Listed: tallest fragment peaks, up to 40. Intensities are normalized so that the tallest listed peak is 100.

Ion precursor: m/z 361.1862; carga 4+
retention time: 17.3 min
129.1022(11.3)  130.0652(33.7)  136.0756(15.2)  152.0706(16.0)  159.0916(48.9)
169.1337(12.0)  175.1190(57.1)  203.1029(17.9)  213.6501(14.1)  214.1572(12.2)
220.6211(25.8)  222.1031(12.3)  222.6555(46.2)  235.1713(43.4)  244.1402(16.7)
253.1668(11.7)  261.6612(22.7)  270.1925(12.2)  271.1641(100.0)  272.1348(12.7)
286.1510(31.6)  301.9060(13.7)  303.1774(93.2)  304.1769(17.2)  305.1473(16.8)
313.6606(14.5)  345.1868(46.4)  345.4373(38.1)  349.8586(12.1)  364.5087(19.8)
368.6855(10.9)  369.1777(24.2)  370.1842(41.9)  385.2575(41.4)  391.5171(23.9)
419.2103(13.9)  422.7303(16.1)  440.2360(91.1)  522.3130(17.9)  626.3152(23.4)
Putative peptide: RIRDM[+15.9949]QWHQR
How sure: near certain
Other candidates: none close
Chemical formula: C60H96N24O16S | Intensity explained: 61% | Cleavages seen: 7 of 9 | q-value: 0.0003 | Source protein: Beta-crystallin B2 (CRYBB2, P02522) | Location: 189-198 | Protein's organism: Bos taurus | Order taken from the database: R1-I2, M5-Q6
Fragment matches:
| m/z | ion |
|---|---|
| 159.09 | W immonium |
| 175.12 | y1 |
| 213.65 | b3++ |
| 220.62 | y3++ |
| 244.14 | int(RD-CO) |
| 253.17 | b2-NH3 |
| 270.19 | b2 |
| 271.16 | b4++ |
| 272.13 | int(RD) |
| 286.15 | y2-NH3 |
| 303.18 | y2 |
| 305.15 | y4-NH3++ |
| 313.66 | y4++ |
| 345.19 | precursor-CH4SO++++ |
| 345.44 | precursor-CH4SO++++ isotope |
| 369.18 | y5-NH3++ |
| 391.52 | y8+++ |
| 440.24 | y3 |
| 626.32 | y4 |

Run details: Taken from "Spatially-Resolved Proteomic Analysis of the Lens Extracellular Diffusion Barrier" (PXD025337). Organism(s): Bos taurus. Conditions of this sample: material: lens cortex (laser capture microdissected). Digestion was done with trypsin. The fragmentation method was HCD, and the measurements were made on Q Exactive Plus.